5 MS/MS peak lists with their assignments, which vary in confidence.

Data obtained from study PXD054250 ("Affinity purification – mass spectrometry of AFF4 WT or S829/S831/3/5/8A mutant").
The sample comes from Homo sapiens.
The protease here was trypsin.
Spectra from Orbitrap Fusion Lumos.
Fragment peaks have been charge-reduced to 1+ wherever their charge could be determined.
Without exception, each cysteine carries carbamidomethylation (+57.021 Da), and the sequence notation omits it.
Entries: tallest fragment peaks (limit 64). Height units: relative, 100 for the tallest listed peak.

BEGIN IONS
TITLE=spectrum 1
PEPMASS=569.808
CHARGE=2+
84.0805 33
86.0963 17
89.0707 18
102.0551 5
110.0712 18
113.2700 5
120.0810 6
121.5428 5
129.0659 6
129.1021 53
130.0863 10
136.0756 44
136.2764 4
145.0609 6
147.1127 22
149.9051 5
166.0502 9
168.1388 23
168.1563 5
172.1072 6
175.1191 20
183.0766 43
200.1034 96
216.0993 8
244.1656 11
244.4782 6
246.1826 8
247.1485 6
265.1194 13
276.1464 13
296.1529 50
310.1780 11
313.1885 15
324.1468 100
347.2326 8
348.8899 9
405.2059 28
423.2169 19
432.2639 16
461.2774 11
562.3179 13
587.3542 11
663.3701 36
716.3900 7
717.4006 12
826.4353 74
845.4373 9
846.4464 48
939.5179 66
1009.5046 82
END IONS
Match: AQLYTTNTVK (confidence 99%)
Elemental formula: C50H83N13O17
Calculated monoisotopic mass: 1137.6030 Da
Stretches of unproven order: A1-Q2
Annotated peaks: 147.11 (y1), 246.18 (y2), 347.23 (y3), 461.28 (y4), 562.32 (y5), 663.37 (y6), 826.44 (y7), 939.52 (y8), 200.10 (b2), 313.19 (b3), 129.10 (y1-H2O), 130.09 (y1-NH3), 405.21 (y7-NH3^2), 183.08 (b2-NH3), 172.11 (a2), 216.10 (internal TN), 265.12 (internal YT), 84.08 (imm(K-NH3)), 86.10 (imm(L/I)), 136.08 (imm(Y))

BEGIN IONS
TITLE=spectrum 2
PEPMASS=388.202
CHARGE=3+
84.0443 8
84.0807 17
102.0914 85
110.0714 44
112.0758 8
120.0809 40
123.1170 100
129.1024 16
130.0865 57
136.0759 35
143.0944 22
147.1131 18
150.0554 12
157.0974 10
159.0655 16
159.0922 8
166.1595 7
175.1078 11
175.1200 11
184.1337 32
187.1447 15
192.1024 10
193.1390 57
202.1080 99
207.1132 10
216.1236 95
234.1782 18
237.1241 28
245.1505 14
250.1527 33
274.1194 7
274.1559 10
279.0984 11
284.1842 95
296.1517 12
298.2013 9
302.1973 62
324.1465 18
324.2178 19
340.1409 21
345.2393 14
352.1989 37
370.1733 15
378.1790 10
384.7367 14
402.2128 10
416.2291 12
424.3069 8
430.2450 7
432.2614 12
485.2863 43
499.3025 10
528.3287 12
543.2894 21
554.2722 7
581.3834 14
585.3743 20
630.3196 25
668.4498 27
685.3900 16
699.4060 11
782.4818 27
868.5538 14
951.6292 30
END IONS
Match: not identified

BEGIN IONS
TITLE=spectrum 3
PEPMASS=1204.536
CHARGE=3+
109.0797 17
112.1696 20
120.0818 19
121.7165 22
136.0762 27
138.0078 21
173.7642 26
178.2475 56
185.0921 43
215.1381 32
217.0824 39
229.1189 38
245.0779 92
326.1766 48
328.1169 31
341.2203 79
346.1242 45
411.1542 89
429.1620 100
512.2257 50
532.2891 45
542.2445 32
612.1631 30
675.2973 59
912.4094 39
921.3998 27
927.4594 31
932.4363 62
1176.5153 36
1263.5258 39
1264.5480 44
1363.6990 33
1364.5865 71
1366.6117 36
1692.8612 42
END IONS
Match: not identified

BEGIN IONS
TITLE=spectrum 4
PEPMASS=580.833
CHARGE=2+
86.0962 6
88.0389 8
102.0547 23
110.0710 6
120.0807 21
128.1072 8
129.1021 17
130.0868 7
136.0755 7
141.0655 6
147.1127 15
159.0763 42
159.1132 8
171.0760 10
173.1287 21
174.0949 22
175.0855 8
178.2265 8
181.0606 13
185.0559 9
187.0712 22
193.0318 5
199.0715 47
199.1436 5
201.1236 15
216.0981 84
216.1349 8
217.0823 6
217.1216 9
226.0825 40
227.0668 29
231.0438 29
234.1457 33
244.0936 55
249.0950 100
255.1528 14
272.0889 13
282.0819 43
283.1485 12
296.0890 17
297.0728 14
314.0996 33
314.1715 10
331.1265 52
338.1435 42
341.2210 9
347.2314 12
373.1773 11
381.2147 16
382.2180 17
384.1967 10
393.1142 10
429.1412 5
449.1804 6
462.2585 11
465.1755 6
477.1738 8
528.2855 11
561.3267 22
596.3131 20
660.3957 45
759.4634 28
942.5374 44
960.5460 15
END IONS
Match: no confident match

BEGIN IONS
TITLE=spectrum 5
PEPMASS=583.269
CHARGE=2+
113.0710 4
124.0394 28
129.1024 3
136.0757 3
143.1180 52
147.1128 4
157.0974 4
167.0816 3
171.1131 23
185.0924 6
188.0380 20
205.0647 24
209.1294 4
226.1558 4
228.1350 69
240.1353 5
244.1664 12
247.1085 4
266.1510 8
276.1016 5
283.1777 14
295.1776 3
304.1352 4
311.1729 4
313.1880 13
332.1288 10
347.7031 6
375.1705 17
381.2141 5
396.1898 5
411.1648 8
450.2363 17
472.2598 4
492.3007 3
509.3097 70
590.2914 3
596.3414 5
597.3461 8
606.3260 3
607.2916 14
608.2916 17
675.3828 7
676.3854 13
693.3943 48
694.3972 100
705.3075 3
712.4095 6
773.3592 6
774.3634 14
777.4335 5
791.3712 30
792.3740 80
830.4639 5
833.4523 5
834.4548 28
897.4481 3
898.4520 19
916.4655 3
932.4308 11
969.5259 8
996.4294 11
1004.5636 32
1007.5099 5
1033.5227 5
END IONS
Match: AVGM(ox)PSPVS(ph)PK (confidence 99%)
Elemental formula: C47H81N12O18PS
Calculated monoisotopic mass: 1164.5250 Da
Stretches of unproven order: A1-V2, P5-S6, P7-V8
Annotated peaks: 147.11 (y1), 244.17 (y2), 411.16 (y3), 607.29 (y5), 791.37 (y7), 396.19 (y7^2), 171.11 (b2), 228.14 (b3), 375.17 (b4), 129.10 (y1-H2O), 226.16 (y2-H2O), 313.19 (y3-H3PO4), 509.31 (y5-H3PO4), 596.34 (y6-H3PO4), 693.39 (y7-H3PO4), 773.36 (y7-H2O), 897.45 (y9-H3PO4), 311.17 (b4-CH4SO), 143.12 (a2), 304.14 (internal VGM(ox)), 332.13 (internal M(ox)PS), 381.21 (internal PSPV)